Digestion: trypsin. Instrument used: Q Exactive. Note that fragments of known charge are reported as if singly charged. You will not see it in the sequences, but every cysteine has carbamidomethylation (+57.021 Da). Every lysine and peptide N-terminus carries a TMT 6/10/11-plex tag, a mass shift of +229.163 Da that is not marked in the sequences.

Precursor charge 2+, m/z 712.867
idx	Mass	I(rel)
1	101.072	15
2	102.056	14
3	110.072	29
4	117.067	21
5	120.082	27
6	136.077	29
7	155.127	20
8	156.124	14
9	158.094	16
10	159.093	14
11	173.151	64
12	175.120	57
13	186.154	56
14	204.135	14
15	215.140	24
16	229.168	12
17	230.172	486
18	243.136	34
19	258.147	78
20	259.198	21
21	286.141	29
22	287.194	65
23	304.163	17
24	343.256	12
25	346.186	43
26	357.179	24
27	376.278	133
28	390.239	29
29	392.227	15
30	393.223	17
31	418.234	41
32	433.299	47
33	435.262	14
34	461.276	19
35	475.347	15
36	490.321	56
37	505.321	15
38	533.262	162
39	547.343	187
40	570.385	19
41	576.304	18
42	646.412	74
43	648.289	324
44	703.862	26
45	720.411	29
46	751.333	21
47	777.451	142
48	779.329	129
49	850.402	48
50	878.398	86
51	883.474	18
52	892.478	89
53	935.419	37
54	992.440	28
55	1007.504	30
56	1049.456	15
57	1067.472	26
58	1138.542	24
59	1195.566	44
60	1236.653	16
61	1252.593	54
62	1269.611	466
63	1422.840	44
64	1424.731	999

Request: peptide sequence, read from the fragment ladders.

Precursor: m/z 712.867; charge: 2+; neutral mass: 1423.719 Da.

y fragments, read from the C-terminus, starting with one water and one proton (19.018):
y1 376.278: +357.260 = K(+229.16)
y2 433.299: +57.021 = G
y3 490.321: +57.022 = G
y4 547.343: +57.022 = G
y5 646.412: +99.069 = V
y6 777.451: +131.039 = M
y7 892.478: +115.027 = D
y8 1007.504: +115.026 = D
y9 1138.542: +131.038 = M
Interval from the last y ion to the full peptide (MH+): 286.18 = G with the terminal +229.16

In the b series, reading runs from the N-terminus and begins at a proton (1.007):
b1 287.194: +286.187 = G with the terminal +229.16
b2 418.234: +131.040 = M
b3 533.262: +115.028 = D
b4 648.289: +115.027 = D
b5 779.329: +131.040 = M
b6 878.398: +99.069 = V
b7 935.419: +57.021 = G
b8 992.440: +57.021 = G
b9 1049.456: +57.016 = G
Difference between MH+ less water and the last b ion: 357.26 = K(+229.16)

The match is GMDDMVGGGK (calculated mass 1423.721 Da).

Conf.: almost certain
Ion assignments: y(1) (376.278), y(2) (433.299), y(3) (490.321), y(4) (547.343), y(5) (646.412), y(6) (777.451), y(7) (892.478), y(8) (1007.504), y(9) (1138.542), b(1) (287.194), b(2) (418.234), b(3) (533.262), b(4) (648.289), b(5) (779.329), b(6) (878.398), b(7) (935.419), b(8) (992.440), b(9) (1049.456), a(1) (259.198), a(2) (390.239), a(5) (751.333), a(6) (850.402), precursor-18^2+ (703.862), precursor (1424.731), whole tag (230.172)